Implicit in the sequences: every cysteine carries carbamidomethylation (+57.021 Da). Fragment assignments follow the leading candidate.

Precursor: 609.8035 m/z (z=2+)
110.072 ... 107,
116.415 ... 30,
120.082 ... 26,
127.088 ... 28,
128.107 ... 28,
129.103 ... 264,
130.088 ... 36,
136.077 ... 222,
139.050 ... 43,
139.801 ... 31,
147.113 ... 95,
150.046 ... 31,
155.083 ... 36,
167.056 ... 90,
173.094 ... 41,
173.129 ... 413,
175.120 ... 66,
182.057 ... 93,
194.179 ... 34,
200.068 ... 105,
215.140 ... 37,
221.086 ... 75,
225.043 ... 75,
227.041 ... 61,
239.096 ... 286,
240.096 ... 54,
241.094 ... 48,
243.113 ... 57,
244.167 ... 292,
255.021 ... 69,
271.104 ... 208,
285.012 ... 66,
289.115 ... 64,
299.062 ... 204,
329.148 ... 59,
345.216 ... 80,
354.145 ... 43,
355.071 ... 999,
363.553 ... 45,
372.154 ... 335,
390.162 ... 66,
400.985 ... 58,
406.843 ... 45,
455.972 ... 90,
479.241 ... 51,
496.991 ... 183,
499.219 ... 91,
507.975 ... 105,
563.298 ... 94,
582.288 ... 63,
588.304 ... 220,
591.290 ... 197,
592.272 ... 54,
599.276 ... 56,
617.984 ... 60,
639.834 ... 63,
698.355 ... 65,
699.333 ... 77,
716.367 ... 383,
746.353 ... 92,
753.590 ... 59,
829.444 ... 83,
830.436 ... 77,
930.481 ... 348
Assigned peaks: 129.103: y1-H2O; 130.088: y1-NH3; 147.113: y1; 200.068: b2-H2O; 244.167: y2; 271.104: b3-H2O; 289.115: b3; 345.216: y3; 372.154: b4-H2O; 390.162: b4; 588.304: y5; 698.355: y6-H2O; 699.333: y6-NH3; 716.367: y6; 829.444: y7; 930.481: y8
Matches:
#1 [+43.0058]-SSATIQNETPK: 0.99
Modifications: carbamylation on the N-terminus
Calculated mass: 1217.5888 Da
Precursor mass error: +3.0 ppm
Explained intensity: 36%
From protein: Protein FAM76B (FAM76B, Q5HYJ3)
Residues: 207-217
Neutral mass: 1217.592 Da

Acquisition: Derived from Homo sapiens. Digest: trypsin. Method used for fragmentation: HCD.